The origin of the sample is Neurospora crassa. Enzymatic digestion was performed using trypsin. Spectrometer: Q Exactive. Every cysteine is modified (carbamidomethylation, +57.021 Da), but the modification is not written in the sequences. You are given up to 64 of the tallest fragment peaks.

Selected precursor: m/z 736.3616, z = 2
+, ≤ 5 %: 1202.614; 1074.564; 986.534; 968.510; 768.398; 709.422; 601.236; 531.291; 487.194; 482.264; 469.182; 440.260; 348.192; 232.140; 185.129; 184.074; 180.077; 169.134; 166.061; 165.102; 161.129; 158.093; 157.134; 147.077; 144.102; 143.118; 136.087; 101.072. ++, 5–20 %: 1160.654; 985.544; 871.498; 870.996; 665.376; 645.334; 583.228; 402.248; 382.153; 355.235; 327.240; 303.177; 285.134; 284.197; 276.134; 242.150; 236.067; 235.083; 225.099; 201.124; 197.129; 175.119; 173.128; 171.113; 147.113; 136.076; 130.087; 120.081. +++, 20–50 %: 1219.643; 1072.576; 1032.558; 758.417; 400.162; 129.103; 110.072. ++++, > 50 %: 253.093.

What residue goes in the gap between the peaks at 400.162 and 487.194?
With a residue mass of 87.032, serine (S) matches the gap of 87.032.

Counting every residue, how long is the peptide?
Residue count: 13.

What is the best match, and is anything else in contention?
#1 DHFSNILNEVAGR 0.90

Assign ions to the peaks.
- H immonium, 110.072
- F immonium, 120.081
- int(VA-CO), 143.118
- y1-NH3, 158.093
- int(VA), 171.113
- y1, 175.119
- a2, 225.099
- y2, 232.140
- b2-H2O, 235.083
- b2, 253.093
- int(HF), 285.134
- y3, 303.177
- b3-H2O, 382.153
- b3, 400.162
- y4, 402.248
- b4-H2O, 469.182
- b4, 487.194
- y5, 531.291
- b5-H2O, 583.228
- b5, 601.236
- y6, 645.334
- y7, 758.417
- y8, 871.498
- y9-NH3, 968.510
- y9, 985.544
- y10, 1072.576
- y11-NH3, 1202.614
- y11, 1219.643

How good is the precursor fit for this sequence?
-8.8 ppm, based on a calculated m/z of 736.3680.

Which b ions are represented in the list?
b2, b3, b4 and b5.